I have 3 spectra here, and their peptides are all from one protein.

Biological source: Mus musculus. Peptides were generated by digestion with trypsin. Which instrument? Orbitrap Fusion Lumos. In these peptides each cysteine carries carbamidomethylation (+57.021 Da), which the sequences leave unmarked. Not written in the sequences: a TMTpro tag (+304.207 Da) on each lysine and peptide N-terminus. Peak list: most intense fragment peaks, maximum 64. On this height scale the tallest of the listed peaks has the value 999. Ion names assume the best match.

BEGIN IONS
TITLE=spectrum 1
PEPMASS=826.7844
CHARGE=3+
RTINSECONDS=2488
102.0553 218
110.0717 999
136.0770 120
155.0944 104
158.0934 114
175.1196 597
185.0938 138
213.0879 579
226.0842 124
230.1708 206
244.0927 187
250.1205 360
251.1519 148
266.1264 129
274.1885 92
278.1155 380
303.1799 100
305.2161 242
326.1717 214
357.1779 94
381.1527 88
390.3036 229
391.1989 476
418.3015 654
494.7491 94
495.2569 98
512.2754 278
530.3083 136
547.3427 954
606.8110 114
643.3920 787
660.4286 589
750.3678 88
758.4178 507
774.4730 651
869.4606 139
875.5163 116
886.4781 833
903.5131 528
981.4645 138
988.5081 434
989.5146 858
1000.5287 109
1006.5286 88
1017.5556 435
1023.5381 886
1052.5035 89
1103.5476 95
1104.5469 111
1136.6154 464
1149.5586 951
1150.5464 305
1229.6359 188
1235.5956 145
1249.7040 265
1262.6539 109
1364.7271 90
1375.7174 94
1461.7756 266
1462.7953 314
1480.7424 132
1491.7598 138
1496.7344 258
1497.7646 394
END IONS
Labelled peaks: y1 (175.1196); y2 (274.1885); y4 (530.3083); y5 (643.3920); y6 (758.4178); y7 (886.4781); y8 (1023.5381); y8²⁺ (512.2754); y9 (1136.6154); y10 (1249.7040); y11 (1364.7271); y12 (1461.7756); b1 (418.3015); b2 (547.3427); b3 (660.4286); b4 (774.4730); b5 (903.5131); b6 (1017.5556); b8 (1229.6359); y1-NH3 (158.0934); b6-NH3 (1000.5287); a1 (390.3036); a5 (875.5163); internal-PD-CO (185.0938); internal-PD (213.0879); internal-NE-H2O (226.0842); internal-NE (244.0927); internal-LH (251.1519); internal-HQ (266.1264); internal-PDI (326.1717); internal-ELN (357.1779); internal-HQD (381.1527); imm(E) (102.0553); imm(H) (110.0717); cleaved tag (305.2161)
Rank 1: LELNENPDILHQDIQQVR - 99%

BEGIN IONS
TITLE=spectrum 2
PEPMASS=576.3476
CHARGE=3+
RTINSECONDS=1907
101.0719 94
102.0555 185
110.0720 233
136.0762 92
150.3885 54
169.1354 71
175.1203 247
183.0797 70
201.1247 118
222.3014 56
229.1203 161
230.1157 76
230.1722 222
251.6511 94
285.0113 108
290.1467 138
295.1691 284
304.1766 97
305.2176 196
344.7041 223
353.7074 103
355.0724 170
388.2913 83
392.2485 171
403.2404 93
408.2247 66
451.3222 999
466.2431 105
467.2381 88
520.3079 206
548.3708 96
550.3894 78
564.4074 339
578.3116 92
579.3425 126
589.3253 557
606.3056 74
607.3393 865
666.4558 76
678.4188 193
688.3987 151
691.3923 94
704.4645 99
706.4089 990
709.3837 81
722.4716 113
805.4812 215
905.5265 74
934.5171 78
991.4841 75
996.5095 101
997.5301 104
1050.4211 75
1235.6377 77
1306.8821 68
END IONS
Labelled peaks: y1 (451.3222); y2 (564.4074); y4 (722.4716); b1 (392.2485); b2 (520.3079); b3 (607.3393); b4 (706.4089); b5 (805.4812); b6 (934.5171); y4-H2O (704.4645); y6-NH3 (905.5265); b3-H2O (589.3253); b4-H2O (688.3987); a3 (579.3425); a4 (678.4188); internal-VE-CO (201.1247); internal-VE (229.1203); internal-AGT (230.1157); imm(Q) (101.0719); imm(E) (102.0555); cleaved tag (305.2176)
Rank 1: SQSVVEAGTLK - 99%

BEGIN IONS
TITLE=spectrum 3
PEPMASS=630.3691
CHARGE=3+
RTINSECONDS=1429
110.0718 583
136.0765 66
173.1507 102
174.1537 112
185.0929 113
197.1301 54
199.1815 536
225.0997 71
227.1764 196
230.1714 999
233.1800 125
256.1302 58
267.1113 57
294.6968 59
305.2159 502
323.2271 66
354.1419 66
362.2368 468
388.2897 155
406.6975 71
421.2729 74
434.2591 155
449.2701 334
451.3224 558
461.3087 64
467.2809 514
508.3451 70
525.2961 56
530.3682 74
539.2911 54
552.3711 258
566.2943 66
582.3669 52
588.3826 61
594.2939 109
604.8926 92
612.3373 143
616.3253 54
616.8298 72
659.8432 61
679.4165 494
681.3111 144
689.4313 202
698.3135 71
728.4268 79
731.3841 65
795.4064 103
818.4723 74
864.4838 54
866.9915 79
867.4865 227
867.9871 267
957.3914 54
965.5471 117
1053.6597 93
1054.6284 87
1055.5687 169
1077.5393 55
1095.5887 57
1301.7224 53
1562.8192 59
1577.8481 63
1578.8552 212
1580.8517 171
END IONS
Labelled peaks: y1 (451.3224); y2 (582.3669); y3 (679.4165); y5²⁺ (604.8926); y7²⁺ (728.4268); b1 (434.2591); b2 (594.2939); b3 (681.3111); a2 (566.2943); cleaved tag (305.2159)
Rank 1: ECSPKPMK - 99%

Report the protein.
Clavesin-1 (Clvs1, Q9D4C9).

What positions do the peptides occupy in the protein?
LELNENPDILHQDIQQVR (40-57), ECSPKPMK (318-325), SQSVVEAGTLK (327-337).

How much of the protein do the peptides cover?
Together they cover 37 out of 354 residues (10%).